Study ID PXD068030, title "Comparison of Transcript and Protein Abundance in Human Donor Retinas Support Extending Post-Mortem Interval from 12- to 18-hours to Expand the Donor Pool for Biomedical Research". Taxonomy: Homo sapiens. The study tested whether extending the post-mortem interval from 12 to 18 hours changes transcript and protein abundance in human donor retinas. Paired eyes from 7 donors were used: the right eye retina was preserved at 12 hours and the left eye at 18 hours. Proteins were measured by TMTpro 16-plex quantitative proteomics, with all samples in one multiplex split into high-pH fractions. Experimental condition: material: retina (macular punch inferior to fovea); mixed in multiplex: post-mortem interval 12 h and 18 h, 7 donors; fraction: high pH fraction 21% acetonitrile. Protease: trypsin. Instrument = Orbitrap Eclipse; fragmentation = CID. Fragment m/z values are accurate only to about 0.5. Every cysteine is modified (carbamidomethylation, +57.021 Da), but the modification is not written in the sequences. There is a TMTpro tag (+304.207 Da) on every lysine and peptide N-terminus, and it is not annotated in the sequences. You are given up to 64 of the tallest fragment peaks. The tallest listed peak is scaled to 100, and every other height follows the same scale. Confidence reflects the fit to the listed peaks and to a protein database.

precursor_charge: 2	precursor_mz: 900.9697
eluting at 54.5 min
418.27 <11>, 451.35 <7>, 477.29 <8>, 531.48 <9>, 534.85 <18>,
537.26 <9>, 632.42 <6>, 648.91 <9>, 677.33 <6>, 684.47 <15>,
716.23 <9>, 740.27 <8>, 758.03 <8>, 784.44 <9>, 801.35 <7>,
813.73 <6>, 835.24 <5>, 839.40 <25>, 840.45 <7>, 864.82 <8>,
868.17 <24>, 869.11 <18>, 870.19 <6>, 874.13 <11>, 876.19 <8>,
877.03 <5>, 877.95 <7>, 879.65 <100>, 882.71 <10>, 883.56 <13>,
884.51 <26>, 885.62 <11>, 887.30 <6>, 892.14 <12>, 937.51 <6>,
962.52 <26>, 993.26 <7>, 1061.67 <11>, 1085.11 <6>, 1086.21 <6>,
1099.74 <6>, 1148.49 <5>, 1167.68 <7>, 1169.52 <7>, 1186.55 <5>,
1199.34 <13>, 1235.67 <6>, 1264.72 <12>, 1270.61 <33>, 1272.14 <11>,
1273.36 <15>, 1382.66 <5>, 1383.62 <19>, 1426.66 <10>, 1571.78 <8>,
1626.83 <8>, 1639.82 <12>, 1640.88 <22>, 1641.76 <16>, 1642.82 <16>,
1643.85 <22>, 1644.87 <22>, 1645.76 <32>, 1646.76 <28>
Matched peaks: 418.27 [b1], 531.48 [b2], 632.42 [b3], 740.27 [y6], 839.40 [y7], 840.45 [y7 13C], 892.14 [prec-H2O++], 937.51 [y8-NH3], 962.52 [b6], 1061.67 [b7], 1169.52 [y10], 1270.61 [y11], 1383.62 [y12], 1426.66 [b10], 1626.83 [b12]
Top hit: LLTSQDVSYDEAR (0.99)
Mods: only the fixed ones
Formula: C71[13C]7H126N18[15N]2O28
Monoisotopic mass: 1799.9226 Da
Error: +1.2 ppm
Cleavages seen: 7 of 12
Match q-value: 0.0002
Protein: Spectrin beta chain, erythrocytic (SPTB, P11277)
Location: 1294-1306
Organism: Homo sapiens
Measured neutral mass: 1799.925 Da
Residues the ladder does not order: S4-D6, S8-D10, E11-A12